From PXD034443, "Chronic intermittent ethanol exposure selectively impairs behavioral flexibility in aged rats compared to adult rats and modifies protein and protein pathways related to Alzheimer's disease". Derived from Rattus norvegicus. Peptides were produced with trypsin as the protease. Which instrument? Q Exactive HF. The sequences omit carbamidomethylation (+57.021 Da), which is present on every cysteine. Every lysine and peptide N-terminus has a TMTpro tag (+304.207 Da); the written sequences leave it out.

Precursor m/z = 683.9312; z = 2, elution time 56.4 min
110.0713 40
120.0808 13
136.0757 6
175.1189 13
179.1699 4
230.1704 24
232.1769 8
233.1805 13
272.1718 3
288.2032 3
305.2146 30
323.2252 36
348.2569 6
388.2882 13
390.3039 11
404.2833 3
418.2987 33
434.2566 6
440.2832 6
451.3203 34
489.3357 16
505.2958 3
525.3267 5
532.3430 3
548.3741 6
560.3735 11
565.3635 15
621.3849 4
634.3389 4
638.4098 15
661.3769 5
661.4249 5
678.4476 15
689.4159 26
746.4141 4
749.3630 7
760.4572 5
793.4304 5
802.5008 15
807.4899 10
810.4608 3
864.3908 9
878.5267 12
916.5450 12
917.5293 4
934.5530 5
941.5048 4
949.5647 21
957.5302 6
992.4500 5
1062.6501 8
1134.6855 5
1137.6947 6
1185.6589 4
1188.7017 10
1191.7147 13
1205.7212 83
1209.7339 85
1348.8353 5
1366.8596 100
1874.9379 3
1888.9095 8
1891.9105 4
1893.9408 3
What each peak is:
y1 +K 451.3203
y2 +N 565.3635
y3 +L 678.4476
y4 +E 807.4899
y5 +A 878.5267
y6 +A 949.5647
b1 +L 418.2987
b2 +A 489.3357
b3 +A 560.3735
b4 +E 689.4159
b5 +L 802.5008
b6 +N 916.5450
y3-17 661.4249
a1 390.3039
precursor 1366.8596
intact tag 305.2146
Best hit: LAAELNK (confidence 0.99)
PTMs: only the fixed ones | Molecular formula: C49[13C]14H109N11[15N]4O17 | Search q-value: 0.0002 | Precursor neutral mass: 1365.848 Da